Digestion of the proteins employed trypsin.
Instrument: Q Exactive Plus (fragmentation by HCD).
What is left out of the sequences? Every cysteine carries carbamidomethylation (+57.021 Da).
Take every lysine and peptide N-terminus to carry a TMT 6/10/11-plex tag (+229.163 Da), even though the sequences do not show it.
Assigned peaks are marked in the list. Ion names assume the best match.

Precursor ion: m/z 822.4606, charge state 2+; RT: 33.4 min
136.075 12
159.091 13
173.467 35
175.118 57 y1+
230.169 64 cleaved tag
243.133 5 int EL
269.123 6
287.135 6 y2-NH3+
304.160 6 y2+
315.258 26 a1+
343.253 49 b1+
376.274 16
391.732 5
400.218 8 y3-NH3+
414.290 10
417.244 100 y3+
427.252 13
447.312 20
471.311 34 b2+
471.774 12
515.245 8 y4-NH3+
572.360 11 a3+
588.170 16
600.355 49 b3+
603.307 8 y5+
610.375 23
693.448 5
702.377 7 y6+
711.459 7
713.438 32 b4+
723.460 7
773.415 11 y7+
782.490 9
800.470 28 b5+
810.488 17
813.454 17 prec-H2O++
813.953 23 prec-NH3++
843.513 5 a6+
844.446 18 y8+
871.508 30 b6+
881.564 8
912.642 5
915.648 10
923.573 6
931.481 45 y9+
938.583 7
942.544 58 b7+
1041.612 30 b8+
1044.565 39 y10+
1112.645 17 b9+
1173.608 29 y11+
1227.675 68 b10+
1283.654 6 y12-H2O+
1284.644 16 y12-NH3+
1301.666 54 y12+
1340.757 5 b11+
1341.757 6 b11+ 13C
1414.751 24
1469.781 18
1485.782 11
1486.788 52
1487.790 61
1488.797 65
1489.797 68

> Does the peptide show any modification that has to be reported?
Nope.

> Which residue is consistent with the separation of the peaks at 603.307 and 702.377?
Spacing 99.070 -> valine (V), residue mass 99.068.

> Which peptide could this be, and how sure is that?
LQELSAAVADLER
Probability: 99%